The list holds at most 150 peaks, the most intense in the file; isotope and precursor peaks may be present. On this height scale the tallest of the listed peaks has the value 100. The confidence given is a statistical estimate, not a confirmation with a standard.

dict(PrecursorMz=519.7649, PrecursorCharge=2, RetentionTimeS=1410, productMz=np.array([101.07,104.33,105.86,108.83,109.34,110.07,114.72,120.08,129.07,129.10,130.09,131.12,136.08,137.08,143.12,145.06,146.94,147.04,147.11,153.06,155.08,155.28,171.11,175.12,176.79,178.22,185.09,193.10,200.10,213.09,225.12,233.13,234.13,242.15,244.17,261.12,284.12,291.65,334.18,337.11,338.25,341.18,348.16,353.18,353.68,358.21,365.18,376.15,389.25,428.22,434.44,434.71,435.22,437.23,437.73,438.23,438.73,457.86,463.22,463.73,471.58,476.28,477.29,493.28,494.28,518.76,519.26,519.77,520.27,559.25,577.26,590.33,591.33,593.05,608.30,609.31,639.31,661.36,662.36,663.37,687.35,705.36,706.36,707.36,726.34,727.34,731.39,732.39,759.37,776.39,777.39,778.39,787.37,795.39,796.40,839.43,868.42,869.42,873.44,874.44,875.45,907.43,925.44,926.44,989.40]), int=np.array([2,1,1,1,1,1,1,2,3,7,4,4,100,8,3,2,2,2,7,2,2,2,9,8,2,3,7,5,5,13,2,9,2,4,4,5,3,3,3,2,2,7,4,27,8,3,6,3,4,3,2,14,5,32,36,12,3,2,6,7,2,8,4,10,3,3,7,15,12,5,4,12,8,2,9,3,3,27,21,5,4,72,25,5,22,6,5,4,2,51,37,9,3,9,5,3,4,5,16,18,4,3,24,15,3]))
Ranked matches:
1) IGYPDKW[Dioxidation]K (0.90)
Modifications: dioxidation on W7
Formula: C49H71N11O14
Theoretical neutral mass: 1037.5182 Da
Precursor mass error: -2.8 ppm
Explained intensity: 49%
Bond coverage: 7 of 7
Source protein: PgPepO oligopeptidase peptidase family M13 (Fjoh_0959, A5FLC8)
Protein positions: 434-441
Species: Flavobacterium johnsoniae
Order not fixed by the main ion series: none
Marked peaks: 147.11 -> y1, 365.18 -> y2, 493.28 -> y3, 608.30 -> y4, 705.36 -> y5, 353.18 -> y5 2+, 868.42 -> y6, 434.71 -> y6 2+, 925.44 -> y7, 463.22 -> y7 2+, 171.11 -> b2, 334.18 -> b3, 129.10 -> y1-H2O, 130.09 -> y1-NH3, 348.16 -> y2-NH3, 687.35 -> y5-H2O, 907.43 -> y7-H2O, 143.12 -> a2, 519.77 -> parent 2+, 185.09 -> PD-CO internal, 213.09 -> PD internal, 233.13 -> YP-CO internal, 261.12 -> YP internal, 341.18 -> PDK internal, 376.15 -> YPD internal, 559.25 -> PDKW[Dioxidation] internal, 136.08 -> imm. Y, 137.08 -> imm. Y iso1, 234.13 -> YP-CO internal iso1, 353.68 -> y5 2+ iso1, 435.22 -> y6 2+ iso1, 463.73 -> y7 2+ iso1, 494.28 -> y3 iso1, 520.27 -> parent 2+ iso1, 706.36 -> y5 iso1, 707.36 -> y5 iso2, 926.44 -> y7 iso1

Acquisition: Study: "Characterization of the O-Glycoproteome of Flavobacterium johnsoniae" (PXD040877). The material is from Flavobacterium johnsoniae UW101. Peptides were generated by digestion with trypsin. Instrument used: Orbitrap Fusion Lumos.